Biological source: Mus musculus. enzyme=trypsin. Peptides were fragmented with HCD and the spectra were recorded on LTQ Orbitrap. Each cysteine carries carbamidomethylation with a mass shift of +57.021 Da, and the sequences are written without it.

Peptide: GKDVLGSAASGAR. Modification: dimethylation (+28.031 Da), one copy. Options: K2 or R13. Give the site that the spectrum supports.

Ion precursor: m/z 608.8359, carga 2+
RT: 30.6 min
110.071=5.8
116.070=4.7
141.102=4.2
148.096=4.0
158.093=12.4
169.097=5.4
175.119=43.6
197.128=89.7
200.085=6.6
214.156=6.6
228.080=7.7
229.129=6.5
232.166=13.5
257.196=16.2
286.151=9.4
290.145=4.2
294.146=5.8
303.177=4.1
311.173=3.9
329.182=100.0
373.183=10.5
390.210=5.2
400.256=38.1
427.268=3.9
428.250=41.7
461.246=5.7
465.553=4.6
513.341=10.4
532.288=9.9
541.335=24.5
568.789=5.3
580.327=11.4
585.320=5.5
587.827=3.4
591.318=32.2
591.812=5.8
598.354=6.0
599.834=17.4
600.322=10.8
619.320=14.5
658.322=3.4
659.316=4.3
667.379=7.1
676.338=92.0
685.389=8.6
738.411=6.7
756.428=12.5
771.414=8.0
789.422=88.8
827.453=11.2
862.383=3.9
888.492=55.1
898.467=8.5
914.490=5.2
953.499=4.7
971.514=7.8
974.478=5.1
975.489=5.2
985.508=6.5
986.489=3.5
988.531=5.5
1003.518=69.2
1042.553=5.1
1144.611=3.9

A modification at K2 accounts for y8 at 676.338, y9 at 789.422 and y11 at 1003.518, whereas one at R13 does not. Modification site K2, peptide GK[Dimethyl]DVLGSAASGAR.

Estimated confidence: probable
Identified fragments: 158.093 = y1-NH3, 175.119 = y1, 197.128 = b2-NH3, 214.156 = b2, 229.129 = y2-NH3, 286.151 = y3-NH3, 303.177 = y3, 311.173 = b3-H2O, 329.182 = b3, 373.183 = y4-NH3, 390.210 = y4, 400.256 = a4, 428.250 = b4, 461.246 = y5, 513.341 = a5, 532.288 = y6, 541.335 = b5, 580.327 = y12²⁺, 598.354 = b6, 599.834 = parent-H2O²⁺, 600.322 = parent-NH3²⁺, 619.320 = y7, 658.322 = y8-H2O, 659.316 = y8-NH3, 667.379 = b7-H2O, 676.338 = y8, 685.389 = b7, 738.411 = b8-H2O, 756.428 = b8, 771.414 = y9-H2O, 789.422 = y9, 827.453 = b9, 888.492 = y10, 914.490 = b10, 953.499 = b11-H2O, 971.514 = b11, 985.508 = y11-H2O, 986.489 = y11-NH3, 1003.518 = y11, 1042.553 = b12